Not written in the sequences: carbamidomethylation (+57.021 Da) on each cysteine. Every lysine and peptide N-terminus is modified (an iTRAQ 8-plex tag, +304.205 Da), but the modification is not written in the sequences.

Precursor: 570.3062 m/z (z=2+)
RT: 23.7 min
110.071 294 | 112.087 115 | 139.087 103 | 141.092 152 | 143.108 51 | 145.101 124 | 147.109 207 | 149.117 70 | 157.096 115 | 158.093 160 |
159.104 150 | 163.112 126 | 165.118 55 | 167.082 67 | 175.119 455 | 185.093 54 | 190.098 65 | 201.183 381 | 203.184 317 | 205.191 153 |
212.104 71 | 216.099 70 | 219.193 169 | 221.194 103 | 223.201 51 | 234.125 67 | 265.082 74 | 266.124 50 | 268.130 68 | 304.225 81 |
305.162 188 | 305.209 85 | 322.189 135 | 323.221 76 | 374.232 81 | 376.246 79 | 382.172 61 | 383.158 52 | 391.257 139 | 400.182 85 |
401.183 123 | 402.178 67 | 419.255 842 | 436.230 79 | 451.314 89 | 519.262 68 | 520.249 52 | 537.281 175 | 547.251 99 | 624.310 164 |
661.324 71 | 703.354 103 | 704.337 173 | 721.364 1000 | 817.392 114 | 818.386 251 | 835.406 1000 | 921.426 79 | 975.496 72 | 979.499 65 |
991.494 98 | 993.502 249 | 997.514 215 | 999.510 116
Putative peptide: NPSTNFR, 99%
Modified residues: only the fixed ones; Chemical formula: C42[13C]7H78N15[15N]O15
Annotated peaks:
110.071 294 <n/a> | 112.087 115 <R-NH3 immonium> | 139.087 103 <n/a> | 141.092 152 <n/a> | 143.108 51 <n/a> | 145.101 124 <n/a> | 147.109 207 <n/a> | 149.117 70 <n/a> | 157.096 115 <n/a> | 158.093 160 <y(1)-NH3> |
159.104 150 <n/a> | 163.112 126 <n/a> | 165.118 55 <n/a> | 167.082 67 <n/a> | 175.119 455 <y(1)> | 185.093 54 <n/a> | 190.098 65 <n/a> | 201.183 381 <n/a> | 203.184 317 <n/a> | 205.191 153 <n/a> |
212.104 71 <n/a> | 216.099 70 <n/a> | 219.193 169 <n/a> | 221.194 103 <n/a> | 223.201 51 <n/a> | 234.125 67 <n/a> | 265.082 74 <n/a> | 266.124 50 <n/a> | 268.130 68 <n/a> | 304.225 81 <n/a> |
305.162 188 <y(2)-NH3> | 305.209 85 <n/a> | 322.189 135 <y(2)> | 323.221 76 <n/a> | 374.232 81 <n/a> | 376.246 79 <n/a> | 382.172 61 <n/a> | 383.158 52 <n/a> | 391.257 139 <a(1)> | 400.182 85 <internal PSTN> |
401.183 123 <n/a> | 402.178 67 <n/a> | 419.255 842 <b(1)> | 436.230 79 <y(3)> | 451.314 89 <n/a> | 519.262 68 <y(4)-H2O> | 520.249 52 <y(4)-NH3> | 537.281 175 <y(4)> | 547.251 99 <internal PSTNF> | 624.310 164 <y(5)> |
661.324 71 <n/a> | 703.354 103 <y(6)-H2O> | 704.337 173 <y(6)-NH3> | 721.364 1000 <y(6)> | 817.392 114 <n/a> | 818.386 251 <n/a> | 835.406 1000 <n/a> | 921.426 79 <n/a> | 975.496 72 <n/a> | 979.499 65 <n/a> |
991.494 98 <n/a> | 993.502 249 <n/a> | 997.514 215 <n/a> | 999.510 116 <n/a>

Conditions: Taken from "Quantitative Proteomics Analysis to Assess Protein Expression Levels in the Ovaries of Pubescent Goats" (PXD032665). Taxonomy: Capra hircus. Sample conditions: strain: Anhui white goat; material: ovary; itraq mix: prepubertal and pubertal ovaries. The proteins were cleaved with trypsin. MS/MS acquired on Q Exactive HF.